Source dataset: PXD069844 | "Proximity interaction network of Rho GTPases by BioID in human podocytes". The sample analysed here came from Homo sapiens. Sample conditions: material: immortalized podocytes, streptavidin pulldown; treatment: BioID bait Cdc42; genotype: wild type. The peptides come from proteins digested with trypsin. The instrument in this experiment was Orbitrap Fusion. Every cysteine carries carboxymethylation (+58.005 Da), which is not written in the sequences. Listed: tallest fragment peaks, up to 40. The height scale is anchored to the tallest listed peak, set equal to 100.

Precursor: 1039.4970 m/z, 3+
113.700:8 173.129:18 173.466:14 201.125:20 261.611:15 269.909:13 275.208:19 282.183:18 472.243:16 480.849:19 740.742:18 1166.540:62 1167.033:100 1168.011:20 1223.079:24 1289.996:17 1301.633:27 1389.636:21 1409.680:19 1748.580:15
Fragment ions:
| m/z | ion |
|---|---|
| 275.208 | y(2) |
| 1389.636 | y(13) |
| 1166.540 | y(22)++ |
| 1223.079 | y(23)++ |
| 201.125 | b(2) |
| 282.183 | b(3)-H2O |
| 173.129 | a(2) |
| 1167.033 | y(22)++ isotope |
Best hit: VTVDTGVIPASEEKAETPTAAEDDNEGDKK
Assignment confidence: 60%
Other candidates: none close
Neutral mass: 3115.469 Da